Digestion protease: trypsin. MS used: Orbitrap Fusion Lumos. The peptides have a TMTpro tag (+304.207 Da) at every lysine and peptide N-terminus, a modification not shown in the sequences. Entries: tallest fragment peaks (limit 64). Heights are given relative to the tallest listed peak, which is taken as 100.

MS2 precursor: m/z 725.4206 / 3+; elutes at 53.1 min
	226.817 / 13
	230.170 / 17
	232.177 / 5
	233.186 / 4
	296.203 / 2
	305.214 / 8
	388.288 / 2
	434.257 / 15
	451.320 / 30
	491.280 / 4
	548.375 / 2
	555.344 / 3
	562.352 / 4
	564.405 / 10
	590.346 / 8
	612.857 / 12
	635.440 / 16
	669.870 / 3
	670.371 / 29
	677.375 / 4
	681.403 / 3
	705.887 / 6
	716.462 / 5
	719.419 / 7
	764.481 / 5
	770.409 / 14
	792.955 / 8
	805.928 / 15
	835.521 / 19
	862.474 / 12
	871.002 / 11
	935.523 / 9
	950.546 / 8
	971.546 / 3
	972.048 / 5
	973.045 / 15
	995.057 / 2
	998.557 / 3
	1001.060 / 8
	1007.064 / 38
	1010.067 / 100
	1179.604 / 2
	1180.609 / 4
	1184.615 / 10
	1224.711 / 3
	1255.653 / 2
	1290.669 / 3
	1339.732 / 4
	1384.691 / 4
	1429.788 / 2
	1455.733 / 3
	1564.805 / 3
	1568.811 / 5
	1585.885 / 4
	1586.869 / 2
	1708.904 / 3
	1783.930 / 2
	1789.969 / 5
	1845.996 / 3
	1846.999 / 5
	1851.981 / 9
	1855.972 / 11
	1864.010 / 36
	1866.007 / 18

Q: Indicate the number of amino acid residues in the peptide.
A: 12 residues.

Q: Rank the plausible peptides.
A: EGVSKDDAEALK [high, 99%]

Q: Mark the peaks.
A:
451.32,y1
564.41,y2
635.44,y3
764.48,y4
835.52,y5
950.55,y6
792.96,y9^2+
871.00,y11^2+
434.26,b1
491.28,b2
590.35,b3
677.38,b4
555.34,b5^2+
1224.71,b6
612.86,b6^2+
1339.73,b7
670.37,b7^2+
705.89,b8^2+
770.41,b9^2+
805.93,b10^2+
862.47,b11^2+
562.35,a3
719.42,precursor-18^3+
305.21,tag ion

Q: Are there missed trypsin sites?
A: 1 missed, following K5.

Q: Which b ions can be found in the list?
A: b1, b2, b3, b4, b5, b6, b7, b8, b9, b10 and b11.